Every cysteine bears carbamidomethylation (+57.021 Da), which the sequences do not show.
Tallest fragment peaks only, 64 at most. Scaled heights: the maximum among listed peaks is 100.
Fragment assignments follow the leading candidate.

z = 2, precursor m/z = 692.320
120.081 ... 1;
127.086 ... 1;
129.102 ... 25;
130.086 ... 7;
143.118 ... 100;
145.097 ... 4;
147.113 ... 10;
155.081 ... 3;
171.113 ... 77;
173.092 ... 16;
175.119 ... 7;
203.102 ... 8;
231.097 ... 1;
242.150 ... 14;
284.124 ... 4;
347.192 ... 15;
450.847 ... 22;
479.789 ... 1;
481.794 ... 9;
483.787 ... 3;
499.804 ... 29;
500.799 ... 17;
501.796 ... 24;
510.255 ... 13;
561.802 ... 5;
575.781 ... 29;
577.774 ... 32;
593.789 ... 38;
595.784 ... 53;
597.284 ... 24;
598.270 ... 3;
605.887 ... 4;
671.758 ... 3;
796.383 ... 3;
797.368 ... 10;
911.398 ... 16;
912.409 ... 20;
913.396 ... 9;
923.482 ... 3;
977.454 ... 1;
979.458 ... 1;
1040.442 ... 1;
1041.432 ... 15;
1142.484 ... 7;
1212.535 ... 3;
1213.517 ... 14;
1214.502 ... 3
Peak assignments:
a2 143.118
b2 171.113
y1-H2O 129.102
y5 597.284
int AT 173.092
y9 1041.432
y3 347.192
b3 242.150
y11 1213.517
y4 510.255
y7 797.368
y1 147.113
int TE-CO 203.102
y1-NH3 130.086
y10 1142.484
int AT-CO 145.097
int AT-H2O 155.081
int TE 231.097
Likeliest peptide: AVATEDAQ[+0.9840]SYAEK
Estimated probability: 95%
Alternative assignments: none in contention
Elemental formula: C58H90N14O25; Calculated mass: 1382.6202 Da; Backbone bonds with an ion: 8 of 12; Precursor neutral mass: 1382.625 Da; Order not fixed by the main ion series: A1-V2, E5-D6, A7-Q8, A11-E12

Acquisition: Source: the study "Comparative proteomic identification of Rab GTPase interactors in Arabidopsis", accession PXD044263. The sample was obtained from Arabidopsis thaliana. Sample details: strain: Col-0; material: roots; treatment: naphthyl acetic acid; dose: 5 µM; time: 3 days after treatment (17 days growth); medium: 0.3x Murashige and Skoog, 1% sucrose, liquid; extract: anti-GFP co-immunoprecipitation of crosslinked microsomes. The proteins were cleaved with trypsin. The instrument was Q Exactive.